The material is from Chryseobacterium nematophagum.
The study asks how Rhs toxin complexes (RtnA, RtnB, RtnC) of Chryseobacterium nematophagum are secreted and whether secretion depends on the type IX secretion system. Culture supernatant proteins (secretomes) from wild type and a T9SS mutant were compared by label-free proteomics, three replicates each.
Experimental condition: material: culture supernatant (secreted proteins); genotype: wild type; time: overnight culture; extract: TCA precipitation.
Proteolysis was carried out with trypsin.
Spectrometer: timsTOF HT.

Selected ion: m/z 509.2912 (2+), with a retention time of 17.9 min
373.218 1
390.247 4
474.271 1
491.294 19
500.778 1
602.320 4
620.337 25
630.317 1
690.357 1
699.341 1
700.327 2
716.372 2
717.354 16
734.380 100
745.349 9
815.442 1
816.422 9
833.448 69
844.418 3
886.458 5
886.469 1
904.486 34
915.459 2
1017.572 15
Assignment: LAVNETSKR
How sure: 99%
Modifications: none
Elemental formula: C42H76N14O15
Calculated monoisotopic mass: 1016.5615 Da
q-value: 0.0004
Protein: T9SS C-terminal target domain-containing protein (D1632_11970, A0A3M7L6I6)
Location: 357-365
Measured neutral mass: 1016.568 Da
Termini: one end was not made by the enzyme
Stretches of unproven order: S7-R9
Peak labels: 734.38 [y6+], 833.45 [y7+], 904.49 [y8+], 620.34 [y5+], 491.29 [y4+], 717.35 [y6-NH3+], 1017.57 [prec+], 816.42 [y7-NH3+], 602.32 [y5-H2O+], 390.25 [y3+], 716.37 [y6-H2O+], 474.27 [y4-NH3+], 500.78 [prec-NH3++], 373.22 [y3-NH3+], 886.47 [y8-H2O+], 815.44 [y7-H2O+]